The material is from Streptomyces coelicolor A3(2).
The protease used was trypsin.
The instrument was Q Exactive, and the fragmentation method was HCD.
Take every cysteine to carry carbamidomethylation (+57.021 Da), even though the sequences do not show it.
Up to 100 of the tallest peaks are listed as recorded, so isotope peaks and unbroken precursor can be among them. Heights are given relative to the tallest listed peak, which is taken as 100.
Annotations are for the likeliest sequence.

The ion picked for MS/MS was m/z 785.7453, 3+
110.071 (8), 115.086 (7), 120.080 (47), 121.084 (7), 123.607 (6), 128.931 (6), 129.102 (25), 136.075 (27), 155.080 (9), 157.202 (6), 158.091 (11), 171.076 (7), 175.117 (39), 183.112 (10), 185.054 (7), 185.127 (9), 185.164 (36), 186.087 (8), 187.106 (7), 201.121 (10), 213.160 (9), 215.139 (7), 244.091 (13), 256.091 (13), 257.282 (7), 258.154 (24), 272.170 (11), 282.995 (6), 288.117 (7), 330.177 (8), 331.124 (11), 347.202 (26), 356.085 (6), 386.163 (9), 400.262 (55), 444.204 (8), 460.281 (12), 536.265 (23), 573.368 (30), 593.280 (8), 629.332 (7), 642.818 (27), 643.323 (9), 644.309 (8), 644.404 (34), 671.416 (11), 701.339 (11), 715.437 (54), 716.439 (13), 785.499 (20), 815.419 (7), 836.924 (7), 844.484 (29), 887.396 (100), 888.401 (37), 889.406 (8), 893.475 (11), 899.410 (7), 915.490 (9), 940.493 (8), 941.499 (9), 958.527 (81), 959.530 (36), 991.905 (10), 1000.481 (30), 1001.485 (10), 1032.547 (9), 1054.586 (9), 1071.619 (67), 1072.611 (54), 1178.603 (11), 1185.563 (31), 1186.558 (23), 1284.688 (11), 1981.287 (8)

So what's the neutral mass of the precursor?
2354.214 Da; that is (m/z − 1.00728) times 3.

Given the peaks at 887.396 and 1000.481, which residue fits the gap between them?
The gap is 113.085, which matches leucine or isoleucine (L/I), residue mass 113.084.

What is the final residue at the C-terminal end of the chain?
Arginine, i.e. R.

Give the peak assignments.
175.117: y1
347.202: y3
460.281: y4
573.368: y5
644.404: y6
715.437: y7
844.484: y8
958.527: y9
1071.619: y10
258.154: b2
644.309: b6
701.339: b7
887.396: b9
444.204: b9++
1000.481: b10
536.265: b11++
1185.563: b12
593.280: b12++
642.818: b13++
158.091: y1-NH3
330.177: y3-NH3
941.499: y9-NH3
1054.586: y10-NH3
155.080: int(PG)
185.127: int(LA)
185.164: int(VL-CO)
186.087: int(AN)
213.160: int(VL)
215.139: int(LT)
244.091: int(NE)
386.163: int(NEAA)
643.323: b13++ isotope
716.439: y7 isotope
888.401: b9 isotope
889.406: b9 2nd isotope
959.530: y9 isotope
1001.485: b10 isotope
1186.558: b12 isotope

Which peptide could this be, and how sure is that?
1. RTPGMTGADLANVLNEAALLTAR, near certain

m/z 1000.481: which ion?
m/z 1000.481 is assigned as b10, that is, the first 10 residues (RTPGMTGADL), charge 1+.